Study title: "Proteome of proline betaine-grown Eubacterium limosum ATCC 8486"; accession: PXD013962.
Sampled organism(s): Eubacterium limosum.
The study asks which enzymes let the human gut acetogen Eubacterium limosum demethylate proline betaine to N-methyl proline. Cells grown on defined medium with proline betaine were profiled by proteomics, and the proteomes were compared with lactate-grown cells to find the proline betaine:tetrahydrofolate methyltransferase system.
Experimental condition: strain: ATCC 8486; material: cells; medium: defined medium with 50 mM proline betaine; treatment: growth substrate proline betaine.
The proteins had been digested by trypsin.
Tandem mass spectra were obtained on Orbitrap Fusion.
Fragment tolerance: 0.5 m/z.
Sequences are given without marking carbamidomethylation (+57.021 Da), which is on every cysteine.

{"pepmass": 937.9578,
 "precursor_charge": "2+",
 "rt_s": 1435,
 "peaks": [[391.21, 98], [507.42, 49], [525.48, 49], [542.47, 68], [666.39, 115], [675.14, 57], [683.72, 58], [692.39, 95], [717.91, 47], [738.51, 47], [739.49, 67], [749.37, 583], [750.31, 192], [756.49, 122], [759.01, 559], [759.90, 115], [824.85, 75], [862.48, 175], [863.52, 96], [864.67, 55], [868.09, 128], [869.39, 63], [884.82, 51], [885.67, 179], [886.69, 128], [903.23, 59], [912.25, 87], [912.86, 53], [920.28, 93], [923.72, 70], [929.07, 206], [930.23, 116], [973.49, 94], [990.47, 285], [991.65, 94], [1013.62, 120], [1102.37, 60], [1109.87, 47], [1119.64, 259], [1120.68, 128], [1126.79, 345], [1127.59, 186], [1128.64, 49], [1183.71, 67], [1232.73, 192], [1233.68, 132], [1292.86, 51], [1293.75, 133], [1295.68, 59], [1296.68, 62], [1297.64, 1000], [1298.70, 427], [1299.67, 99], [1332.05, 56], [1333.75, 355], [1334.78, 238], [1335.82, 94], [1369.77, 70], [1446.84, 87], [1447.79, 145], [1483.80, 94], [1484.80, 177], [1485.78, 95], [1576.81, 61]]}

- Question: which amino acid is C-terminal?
  R, arginine.

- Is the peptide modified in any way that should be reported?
  Nope.

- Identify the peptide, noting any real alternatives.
  GKNEITLEQIGGEDSER, confident, 99%

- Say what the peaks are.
  391.21  y3
507.42  b9²⁺
525.48  b5-NH3
542.47  b5
692.39  y6
738.51  b7-H2O
739.49  b7-NH3
749.37  y7
750.31  y7 M+1
756.49  b7
862.48  y8
863.52  y8 M+1
885.67  b8
886.69  b8 M+1
929.07  prec-H2O²⁺
973.49  y9-NH3
990.47  y9
991.65  y9 M+1
1013.62  b9
1119.64  y10
1120.68  y10 M+1
1126.79  b10
1183.71  b11
1232.73  y11
1233.68  y11 M+1
1333.75  y12
1334.78  y12 M+1
1369.77  b13
1446.84  y13
1484.80  b14
1485.78  b14 M+1

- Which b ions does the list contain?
  b5, b7, b8, b9, b10, b11, b13 and b14.

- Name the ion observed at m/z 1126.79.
  m/z 1126.79 is assigned as b10, that is, the first 10 residues (GKNEITLEQI), charge 1+.